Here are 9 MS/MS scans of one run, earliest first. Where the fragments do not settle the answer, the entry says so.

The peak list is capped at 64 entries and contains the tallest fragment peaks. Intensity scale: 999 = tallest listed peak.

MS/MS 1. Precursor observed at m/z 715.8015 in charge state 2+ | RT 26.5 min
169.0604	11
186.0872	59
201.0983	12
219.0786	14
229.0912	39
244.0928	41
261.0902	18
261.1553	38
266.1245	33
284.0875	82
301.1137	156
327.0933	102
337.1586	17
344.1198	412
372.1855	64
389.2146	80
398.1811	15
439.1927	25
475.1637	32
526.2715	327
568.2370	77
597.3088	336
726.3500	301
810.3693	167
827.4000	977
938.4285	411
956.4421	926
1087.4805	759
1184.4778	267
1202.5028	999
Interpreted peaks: 1202.50 [y10], 827.40 [y7], 956.44 [y8], 1087.48 [y9], 344.12 [b3], 938.43 [y8-H2O], 597.31 [y5], 526.27 [y4], 726.35 [y6], 810.37 [y7-NH3], 327.09 [b3-NH3], 389.21 [y3], 372.19 [y3-NH3], 244.09 [internal-QD], 229.09 [b2], 261.16 [y2], 266.12 [internal-HQ], 475.16 [b4], 439.19 [internal-TEAH], 261.09 [internal-ME], 337.16 [internal-AHQ], 201.10 [a2]
Match: (+43.01)-GQDMETEAHQNK
ID confidence: strong
Other possibilities: none in contention
Calculated monoisotopic mass: 1429.5892 Da
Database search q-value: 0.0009
Residues the ladder does not order: G1-Q2, N11-K12

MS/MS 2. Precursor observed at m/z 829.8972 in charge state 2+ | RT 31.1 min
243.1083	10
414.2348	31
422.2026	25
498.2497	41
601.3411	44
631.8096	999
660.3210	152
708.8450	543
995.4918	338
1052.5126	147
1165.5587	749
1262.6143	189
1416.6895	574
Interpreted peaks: 631.81 [y14^2+], 1165.56 [y13], 1416.69 [y16], 708.85 [y16^2+], 995.49 [y11], 1262.61 [y14], 660.32 [y15^2+], 1052.51 [y12], 498.25 [y11^2+], 422.20 [internal-PGPP(+15.99)G], 243.11 [b2]
Match: NQPGPP(+15.99)GPP(+15.99)GPP(+15.99)GSAGAR
ID confidence: very weak
Other possibilities: none in contention

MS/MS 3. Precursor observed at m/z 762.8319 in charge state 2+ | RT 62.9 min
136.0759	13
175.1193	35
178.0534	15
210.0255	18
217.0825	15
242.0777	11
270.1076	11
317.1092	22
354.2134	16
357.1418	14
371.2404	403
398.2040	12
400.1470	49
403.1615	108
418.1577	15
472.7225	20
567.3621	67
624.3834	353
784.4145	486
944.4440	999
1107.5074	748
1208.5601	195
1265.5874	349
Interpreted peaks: 944.44 [y8], 1107.51 [y9], 784.41 [y7], 371.24 [y3], 624.38 [y6], 1265.59 [y11], 1208.56 [y10], 567.36 [y5], 400.15 [b4-H2O], 175.12 [y1], 317.11 [b3], 472.72 [y8^2+], 354.21 [y3-NH3], 418.16 [b4], 136.08 [immonium Y], 242.08 [b2-H2O]
Match: (+43.01)-SEGTYC(+57.02)C(+57.02)GPVPVR
ID confidence: strong
Other possibilities: none in contention
Calculated monoisotopic mass: 1523.6497 Da
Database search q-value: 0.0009
Residues the ladder does not order: S1-E2, P9-V10, P11-V12

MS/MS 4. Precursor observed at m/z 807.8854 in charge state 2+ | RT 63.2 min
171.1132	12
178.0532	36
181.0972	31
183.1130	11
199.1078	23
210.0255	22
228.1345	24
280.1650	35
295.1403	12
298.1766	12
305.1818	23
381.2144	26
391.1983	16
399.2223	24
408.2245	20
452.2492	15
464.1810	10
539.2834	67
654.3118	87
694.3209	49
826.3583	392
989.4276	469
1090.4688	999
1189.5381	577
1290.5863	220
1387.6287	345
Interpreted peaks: 1090.47 [y10], 1189.54 [y11], 989.43 [y9], 826.36 [y8], 1387.63 [y13], 1290.59 [y12], 654.31 [y6], 539.28 [y5], 694.32 [y13^2+], 280.17 [internal-PTV-H2O], 181.10 [internal-PT-H2O], 228.13 [b2], 399.22 [internal-PTVT], 199.11 [internal-PT], 305.18 [y3], 408.22 [b4-H2O], 452.25 [y4], 298.18 [internal-PTV], 171.11 [internal-PT-CO]
Match: LNPTVTYGN(+0.98)DSFSAK
ID confidence: very strong
Other possibilities: none in contention
Calculated monoisotopic mass: 1613.7573 Da
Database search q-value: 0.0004
Residues the ladder does not order: L1-N2, G8-N9, S13-K15

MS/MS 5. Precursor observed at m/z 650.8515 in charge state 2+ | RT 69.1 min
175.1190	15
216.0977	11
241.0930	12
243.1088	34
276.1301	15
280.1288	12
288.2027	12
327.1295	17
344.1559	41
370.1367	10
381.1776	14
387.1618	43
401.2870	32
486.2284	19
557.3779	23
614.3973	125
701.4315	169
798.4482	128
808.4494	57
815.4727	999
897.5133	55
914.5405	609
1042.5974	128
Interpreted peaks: 815.47 [y8], 914.54 [y9], 701.43 [y7], 798.45 [y8-NH3], 1042.60 [y10], 614.40 [y6], 897.51 [y9-NH3], 387.16 [b3], 243.11 [internal-NQ], 401.29 [y3], 557.38 [y5], 486.23 [b4], 175.12 [y1], 241.09 [b2-H2O], 288.20 [y2], 370.14 [b3-NH3]
Match: (+43.01)-TNQVNSGGVLLR
ID confidence: moderate
Other possibilities: none in contention

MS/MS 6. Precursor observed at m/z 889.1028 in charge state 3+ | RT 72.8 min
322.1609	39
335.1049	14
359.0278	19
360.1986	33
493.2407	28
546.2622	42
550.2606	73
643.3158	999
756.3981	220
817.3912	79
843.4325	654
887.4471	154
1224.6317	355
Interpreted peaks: 643.32 [y6], 843.43 [y8], 1224.63 [y12], 756.40 [y7], 887.45 [y18^2+], 550.26 [internal-PP(+15.99)GPQG], 546.26 [y5], 322.16 [y6^2+], 360.20 [y3], 493.24 [internal-PP(+15.99)GPQ]
Match: GDIGPP(+15.99)GPQGPP(+15.99)GPQGPNGLSIPGEQGR
ID confidence: very weak
Other possibilities: none in contention

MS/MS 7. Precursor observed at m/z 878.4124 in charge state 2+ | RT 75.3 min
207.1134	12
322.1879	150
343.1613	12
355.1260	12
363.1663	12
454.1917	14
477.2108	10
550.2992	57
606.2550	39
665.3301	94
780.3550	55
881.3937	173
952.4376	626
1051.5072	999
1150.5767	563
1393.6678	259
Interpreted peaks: 1051.51 [y9], 952.44 [y8], 1150.58 [y10], 1393.67 [y12], 881.39 [y7], 322.19 [y2], 665.33 [y5], 550.30 [y4], 780.36 [y6], 606.26 [b5], 343.16 [internal-NEV], 363.17 [b3], 207.11 [a2], 477.21 [b4]
Match: YAQNEVVATDDLDFR
ID confidence: very strong
Other possibilities: none in contention
Calculated monoisotopic mass: 1754.8111 Da
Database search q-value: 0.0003
Residues the ladder does not order: Y1-Q3, L12-D13, F14-R15

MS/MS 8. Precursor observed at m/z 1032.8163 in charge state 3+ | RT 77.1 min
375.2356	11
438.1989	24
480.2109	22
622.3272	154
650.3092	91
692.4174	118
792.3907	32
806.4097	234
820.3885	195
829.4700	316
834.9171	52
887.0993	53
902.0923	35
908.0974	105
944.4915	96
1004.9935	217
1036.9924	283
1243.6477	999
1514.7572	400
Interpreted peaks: 1243.65 [y11], 1514.76 [y14], 829.47 [y7], 1036.99 [y20^2+], 806.41 [y15^2+], 1004.99 [y20-CH4SO^2+], 622.33 [y11^2+], 692.42 [y6], 944.49 [y8], 834.92 [y16^2+], 438.20 [internal-P(+15.99)GPP(+15.99)G], 480.21 [internal-PP(+15.99)GPD], 375.24 [y3]
Match: GFP(+15.99)GPP(+15.99)GPDGLP(+15.99)GSM(+15.99)GPP(+15.99)GTP(+15.99)SVDHGFLVTR
ID confidence: very weak
Other possibilities: none in contention

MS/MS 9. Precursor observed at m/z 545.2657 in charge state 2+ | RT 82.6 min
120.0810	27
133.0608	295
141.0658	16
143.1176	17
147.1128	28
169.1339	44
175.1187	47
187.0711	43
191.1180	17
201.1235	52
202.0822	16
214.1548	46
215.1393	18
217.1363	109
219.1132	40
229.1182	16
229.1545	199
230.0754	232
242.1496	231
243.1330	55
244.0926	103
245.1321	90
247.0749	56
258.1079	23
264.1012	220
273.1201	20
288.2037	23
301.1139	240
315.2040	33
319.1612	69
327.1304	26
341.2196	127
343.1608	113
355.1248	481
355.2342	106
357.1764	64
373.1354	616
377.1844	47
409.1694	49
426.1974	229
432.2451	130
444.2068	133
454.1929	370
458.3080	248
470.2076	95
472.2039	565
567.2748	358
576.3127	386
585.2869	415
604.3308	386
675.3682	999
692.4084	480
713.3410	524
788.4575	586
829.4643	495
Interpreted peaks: 373.14 [b3], 472.20 [b4], 713.34 [b6], 355.12 [b3-H2O], 585.29 [b5], 454.19 [b4-H2O], 567.27 [b5-H2O], 133.06 [y1], 264.10 [y2], 444.21 [a4], 341.22 [internal-QVI], 343.16 [internal-DQV], 355.23 [internal-IQL], 247.07 [y2-NH3], 377.18 [y3]
Match: EDQVIQLMN
ID confidence: very strong
Other possibilities: none in contention
Calculated monoisotopic mass: 1088.5172 Da
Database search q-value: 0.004
Residues the ladder does not order: E1-Q3

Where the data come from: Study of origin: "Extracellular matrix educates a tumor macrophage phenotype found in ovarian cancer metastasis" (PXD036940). The biological source of the sample is Homo sapiens. Sample conditions: clinical group: ovarian cancer metastasis; extract: ECM enrichment, urea solubilization, trypsin digest. The enzyme used for digestion was trypsin. Spectrometer: Q Exactive.